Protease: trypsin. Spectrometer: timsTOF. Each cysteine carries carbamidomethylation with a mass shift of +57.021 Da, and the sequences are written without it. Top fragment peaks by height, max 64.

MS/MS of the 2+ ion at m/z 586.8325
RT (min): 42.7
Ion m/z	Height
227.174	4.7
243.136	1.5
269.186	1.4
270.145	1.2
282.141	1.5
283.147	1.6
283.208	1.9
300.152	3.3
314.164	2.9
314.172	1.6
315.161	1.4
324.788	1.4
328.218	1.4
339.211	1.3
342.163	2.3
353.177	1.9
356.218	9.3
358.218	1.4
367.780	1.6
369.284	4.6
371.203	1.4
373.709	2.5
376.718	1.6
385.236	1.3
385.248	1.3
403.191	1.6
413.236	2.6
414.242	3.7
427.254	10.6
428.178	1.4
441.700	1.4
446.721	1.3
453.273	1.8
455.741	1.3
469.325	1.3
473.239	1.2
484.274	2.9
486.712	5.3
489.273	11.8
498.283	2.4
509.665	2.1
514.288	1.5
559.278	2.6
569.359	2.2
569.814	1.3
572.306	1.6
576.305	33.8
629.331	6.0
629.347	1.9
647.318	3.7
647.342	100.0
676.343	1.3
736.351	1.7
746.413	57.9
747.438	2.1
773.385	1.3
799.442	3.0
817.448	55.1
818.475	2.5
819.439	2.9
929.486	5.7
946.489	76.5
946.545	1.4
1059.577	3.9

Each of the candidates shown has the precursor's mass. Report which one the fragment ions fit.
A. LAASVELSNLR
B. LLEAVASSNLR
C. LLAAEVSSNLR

Candidate B: LLEAVASSNLR. Matched b and y ions by option: 2 for A, 11 for B and 6 for C.

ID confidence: very strong
Peaks accounted for: 227.174 -> b2; 282.141 -> internal EAV-H2O; 300.152 -> internal EAV; 328.218 -> a3; 356.218 -> b3; 373.709 -> y7++; 413.236 -> internal LEAV; 427.254 -> b4; 489.273 -> y4; 559.278 -> y5-NH3; 576.305 -> y5; 629.331 -> y6-H2O; 647.342 -> y6; 746.413 -> y7; 799.442 -> y8-H2O; 817.448 -> y8; 946.489 -> y9; 1059.577 -> y10